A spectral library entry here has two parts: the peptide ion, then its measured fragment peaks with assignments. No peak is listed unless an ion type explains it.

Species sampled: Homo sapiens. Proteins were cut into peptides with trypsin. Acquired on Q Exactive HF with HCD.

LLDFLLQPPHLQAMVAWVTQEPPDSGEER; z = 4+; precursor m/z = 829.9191
229.118=3 = LD internal
230.113=10 = TQ internal
233.164=3 = FL-CO internal
235.108=3 = DF-CO internal
242.150=4 = LQ internal
258.109=4 = QE internal
261.159=3 = FL internal
263.102=4 = DF internal
304.161=6 = y2+
342.205=10 = b3+
359.157=8 = TQE internal
376.188=11 = LDF internal
395.173=7 = y7++
443.699=40 = y8++
461.274=4 = a4+
489.275=10 = b4+
573.316=3 = PPHLQ internal
577.258=18 = y5+
602.359=9 = b5+
692.285=6 = y6+
715.432=5 = b6+
743.912=3 = b13++
789.335=20 = y7+
843.503=8 = b7+
858.971=3 = b15++
868.372=3 = y8-H2O+
869.372=4 = y8-NH3+
886.389=100 = y8+
997.420=5 = y9-H2O+
1015.433=15 = y9+
1126.466=5 = y10-NH3+
1143.484=7 = y10+
1244.533=13 = y11+
1343.618=3 = y12+
1716.936=3 = b15+
1787.990=6 = b16+
Match confidence: 99%

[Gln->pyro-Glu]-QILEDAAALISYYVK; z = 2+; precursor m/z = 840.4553
129.102=34 = y1-H2O+
130.087=23 = y1-NH3+
136.076=42 = immonium Y
147.113=46 = y1+
173.128=12 = IS-CO internal
197.129=17 = a2+
199.181=8 = IL-CO internal
201.123=14 = IS internal
215.139=18 = LE-CO internal
227.176=14 = IL internal
243.134=59 = LE internal
245.076=14 = ED internal
246.181=29 = y2+
251.101=9 = SY internal
258.107=13 = DAA internal
298.105=12 = EDA-H2O internal
310.215=13 = a3+
314.207=8 = LIS internal
316.115=18 = EDA internal
338.210=84 = b3+
340.153=17 = LED-H2O internal
358.162=76 = LED internal
409.243=35 = y3+
414.164=14 = SYY internal
429.196=12 = LEDA internal
467.250=23 = b4+
564.264=9 = b5-H2O+
572.311=52 = y4+
582.278=60 = b5+
653.316=73 = b6+
659.340=93 = y5+
706.339=14 = b7-H2O+
724.355=61 = b7+
772.425=71 = y6+
795.385=42 = b8+
885.507=66 = y7+
956.547=100 = y8+
1027.586=77 = y9+
1098.625=40 = y10+
1213.640=49 = y11+
1342.679=13 = y12+
Match confidence: 99%

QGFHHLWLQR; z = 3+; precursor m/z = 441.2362
101.072=16 = a1+
110.072=77 = immonium H
112.087=6 = immonium R-NH3
120.081=79 = immonium F
158.092=5 = a2+
159.092=54 = immonium W
168.077=5 = b2-H2O+
169.061=5 = b2-NH3+
175.119=42 = y1+
223.156=7 = HL-CO internal
251.150=9 = HL internal
257.141=6 = FH-CO internal
272.176=10 = LW-CO internal
275.126=4 = HH internal
285.135=6 = FH internal
286.152=12 = y2-NH3+
293.162=5 = y4-NH3++
295.136=16 = b5-H2O++
300.170=6 = LW internal
303.178=30 = y2+
315.147=8 = b3-H2O+
351.680=5 = b6-H2O++
399.234=4 = y3-NH3+
416.262=75 = y3+
426.746=19 = y6++
435.234=18 = precursor-H2O+++
435.563=38 = precursor-NH3+++
445.212=8 = b7-NH3++
452.206=22 = b4-H2O+
453.191=21 = b4-NH3+
495.278=13 = y7++
501.751=3 = b8-NH3++
585.312=4 = y4-NH3+
589.265=13 = b5-H2O+
590.247=50 = b5-NH3+
597.318=6 = y9++
602.342=100 = y4+
702.351=4 = b6-H2O+
703.334=23 = b6-NH3+
715.426=41 = y5+
852.483=18 = y6+
889.408=4 = b7-NH3+
Match confidence: 99%